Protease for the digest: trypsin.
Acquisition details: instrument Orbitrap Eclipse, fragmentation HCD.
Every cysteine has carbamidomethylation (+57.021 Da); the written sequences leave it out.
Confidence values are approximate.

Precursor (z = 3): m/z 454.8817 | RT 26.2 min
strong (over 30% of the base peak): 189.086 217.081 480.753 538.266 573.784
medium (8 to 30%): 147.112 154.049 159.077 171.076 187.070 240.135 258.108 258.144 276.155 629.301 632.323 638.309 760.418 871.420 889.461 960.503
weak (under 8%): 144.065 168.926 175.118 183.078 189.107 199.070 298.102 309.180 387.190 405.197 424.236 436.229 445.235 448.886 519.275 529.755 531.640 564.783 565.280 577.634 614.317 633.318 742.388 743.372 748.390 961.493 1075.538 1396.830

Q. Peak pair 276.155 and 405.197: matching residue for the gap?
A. Taking the difference yields 129.042, in agreement with glutamate (E), residue mass 129.043.

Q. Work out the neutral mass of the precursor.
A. A neutral mass of 1361.623 Da follows from (m/z − 1.00728) × 3.

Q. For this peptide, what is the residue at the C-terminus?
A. K (lysine).

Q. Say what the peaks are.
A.
147.112 y1 +K
276.155 y2 +E
405.197 y3 +E
632.323 y5 +NL
760.418 y6 +K
889.461 y7 +E
445.235 y7 2+
960.503 y8 +A
480.753 y8 2+
538.266 y9 2+ +D
573.784 y10 2+ +A
638.309 y11 2+ +E
217.081 b2 +SE
258.144 y2-H2O
387.190 y3-H2O
614.317 y5-H2O
436.229 y7-H2O 2+
529.755 y9-NH3 2+
564.783 y10-H2O 2+
629.301 y11-H2O 2+
199.070 b2-H2O
189.086 a2
159.077 int AD-CO
187.070 int AD
258.108 int ADA
565.280 y10-H2O 2+ M+1

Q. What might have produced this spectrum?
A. SEADAEKNLEEK
Assignment confidence: 99%